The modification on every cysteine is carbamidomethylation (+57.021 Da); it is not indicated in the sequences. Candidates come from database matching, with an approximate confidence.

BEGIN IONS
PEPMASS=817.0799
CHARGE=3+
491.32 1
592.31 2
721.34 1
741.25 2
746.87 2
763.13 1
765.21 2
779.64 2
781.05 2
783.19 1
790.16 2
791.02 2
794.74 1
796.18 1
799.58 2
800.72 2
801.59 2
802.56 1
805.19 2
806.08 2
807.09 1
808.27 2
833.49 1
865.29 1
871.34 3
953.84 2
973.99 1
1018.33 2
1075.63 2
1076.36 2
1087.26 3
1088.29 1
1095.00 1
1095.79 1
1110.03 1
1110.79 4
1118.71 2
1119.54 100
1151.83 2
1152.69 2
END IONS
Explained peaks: {"y5": 592.31, "y9": 1076.36, "y18^2": 1075.63, "y19^2": 1118.71, "b9": 1018.33}
Best hit: LVSDEM[Oxidation]VVELIEKNLETPSCK, 90%
PTMs: oxidation on M6
Monoisotopic mass: 2448.2128 Da
Precursor error: +2.1 ppm
Share of listed intensity explained: 7%
Bonds covered: 5 of 20
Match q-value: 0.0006
Protein's organism: Mus musculus
Neutral mass: 2448.218 Da
Residues whose order the peaks leave open: L1-V2, D4-E9, L10-E12, K13-E16, T17-K21

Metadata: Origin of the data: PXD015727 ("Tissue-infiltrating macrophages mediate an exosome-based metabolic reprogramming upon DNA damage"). The sample was sourced from Mus musculus. The sample: run type: fraction series; material: bone marrow-derived macrophage conditioned medium; medium: serum-free medium; time: 24 hours culture; extract: SDS-PAGE gel slices, in-gel trypsin digest. Proteolysis: trypsin. Source instrument: LTQ Orbitrap. Expect fragment mass errors of up to 0.5 m/z.